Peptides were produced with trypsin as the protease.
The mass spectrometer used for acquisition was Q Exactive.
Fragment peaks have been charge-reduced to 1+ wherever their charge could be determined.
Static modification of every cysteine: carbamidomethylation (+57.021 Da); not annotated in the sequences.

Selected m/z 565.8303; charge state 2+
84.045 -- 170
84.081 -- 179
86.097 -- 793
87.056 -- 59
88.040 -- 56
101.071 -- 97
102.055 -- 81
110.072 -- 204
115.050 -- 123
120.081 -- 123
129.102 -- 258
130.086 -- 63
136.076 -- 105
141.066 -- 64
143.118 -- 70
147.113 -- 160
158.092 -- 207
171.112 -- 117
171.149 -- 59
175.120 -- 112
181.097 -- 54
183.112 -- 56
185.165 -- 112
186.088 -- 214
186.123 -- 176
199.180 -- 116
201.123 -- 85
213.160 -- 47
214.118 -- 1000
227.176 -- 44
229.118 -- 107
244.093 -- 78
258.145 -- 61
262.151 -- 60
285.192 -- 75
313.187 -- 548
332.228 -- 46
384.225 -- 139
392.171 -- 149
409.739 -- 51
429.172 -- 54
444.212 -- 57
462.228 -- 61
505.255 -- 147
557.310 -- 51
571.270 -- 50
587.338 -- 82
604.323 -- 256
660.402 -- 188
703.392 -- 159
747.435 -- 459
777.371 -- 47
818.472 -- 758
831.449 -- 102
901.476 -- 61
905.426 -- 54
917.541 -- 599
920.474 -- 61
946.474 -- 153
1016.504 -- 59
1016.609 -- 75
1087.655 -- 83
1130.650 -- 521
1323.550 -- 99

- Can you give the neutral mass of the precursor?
  1129.646 Da, where the mass equals 2 times (m/z − 1.00728).

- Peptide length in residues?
  Peptide length = 12 residues.

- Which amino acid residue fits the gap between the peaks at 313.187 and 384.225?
  For a gap of 71.038, the match is alanine (A), with residue mass 71.037.

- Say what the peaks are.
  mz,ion
147.113,y1
332.228,y3
660.402,y7
747.435,y8
818.472,y9
409.739,y9^2+
917.541,y10
1016.609,y11
115.050,b1
214.118,b2
313.187,b3
384.225,b4
129.102,y1-H2O
130.086,y1-NH3
87.056,a1
186.123,a2
285.192,a3
1130.650,parent
143.118,internal VA-CO
171.112,internal VA
258.145,internal VAS
84.081,immonium K-NH3
86.097,immonium L/I

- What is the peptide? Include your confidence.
  (+43.01)-AVVASGSALGKK 0.90

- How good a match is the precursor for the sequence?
  theoretical_mz=565.8300; error=+0.5 ppm.

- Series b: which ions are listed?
  b1, b2, b3 and b4.